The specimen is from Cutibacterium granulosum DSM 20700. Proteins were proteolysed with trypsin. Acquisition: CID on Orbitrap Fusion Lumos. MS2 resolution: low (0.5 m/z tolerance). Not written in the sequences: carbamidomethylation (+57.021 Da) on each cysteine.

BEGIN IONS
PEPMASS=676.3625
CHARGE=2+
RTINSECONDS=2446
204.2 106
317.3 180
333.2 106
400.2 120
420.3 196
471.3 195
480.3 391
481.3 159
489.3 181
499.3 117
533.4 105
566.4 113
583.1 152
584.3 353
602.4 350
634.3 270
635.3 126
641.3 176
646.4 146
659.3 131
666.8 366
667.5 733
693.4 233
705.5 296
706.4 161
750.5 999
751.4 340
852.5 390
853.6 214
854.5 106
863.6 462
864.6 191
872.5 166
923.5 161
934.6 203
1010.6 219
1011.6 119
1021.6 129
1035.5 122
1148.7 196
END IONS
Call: ASATSAIGNVYLGK (confidence 99%)
Modifications: none
Monoisotopic mass: 1350.7143 Da
Share of listed intensity explained: 63%
Source protein: Ribonuclease E (H641_06780, U1F9C3)
Organism: Cutibacterium granulosum
Precursor neutral mass: 1350.710 Da
Order taken from the database: A1-T4, N9-V10, G13-K14
Peak identities:
* 204.2 = y2+
* 317.3 = y3+
* 400.2 = b5-H2O+
* 471.3 = b6-H2O+
* 480.3 = y4+
* 481.3 = y4+ iso1
* 489.3 = b6+
* 584.3 = b7-H2O+
* 602.4 = b7+
* 659.3 = b8+
* 667.5 = parent-H2O++
* 693.4 = y6+
* 750.5 = y7+
* 751.4 = y7+ iso1
* 863.6 = y8+
* 864.6 = y8+ iso1
* 872.5 = b10+
* 934.6 = y9+
* 1021.6 = y10+
* 1035.5 = b11+
* 1148.7 = b12+